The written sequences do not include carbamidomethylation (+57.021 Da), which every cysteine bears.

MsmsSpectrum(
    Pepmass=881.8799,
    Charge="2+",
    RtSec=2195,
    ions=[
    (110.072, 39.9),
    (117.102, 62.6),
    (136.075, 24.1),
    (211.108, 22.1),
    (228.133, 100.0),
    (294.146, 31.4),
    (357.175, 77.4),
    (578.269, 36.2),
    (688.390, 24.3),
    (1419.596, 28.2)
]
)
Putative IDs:
1) VQEYCYDNIHFM[Oxidation]K, very likely, 90%
Monoisotopic mass: 1761.7491 Da
Share of listed intensity explained: 74%
Organism: Homo sapiens
Measured neutral mass: 1761.745 Da
Order taken from the database: V1-Q2, Y4-I9, H10-F11, M12-K13
Fragment ions: 110.072 -> imm H, 136.075 -> imm Y, 211.108 -> b2-NH3, 228.133 -> b2, 294.146 -> y2, 357.175 -> b3, 578.269 -> y4

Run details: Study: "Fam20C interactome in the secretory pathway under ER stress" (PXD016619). The sample was prepared from Homo sapiens. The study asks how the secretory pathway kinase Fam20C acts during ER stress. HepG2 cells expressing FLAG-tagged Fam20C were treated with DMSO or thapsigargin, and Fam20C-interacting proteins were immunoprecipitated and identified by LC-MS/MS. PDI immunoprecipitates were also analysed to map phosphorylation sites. The sample: strain: HepG2; material: cells; genotype: FLAG-tagged Fam20C overexpression; extract: anti-FLAG immunoprecipitation, in-gel digest. The protease used was trypsin. Fragmentation was carried out by HCD, with Q Exactive as the instrument.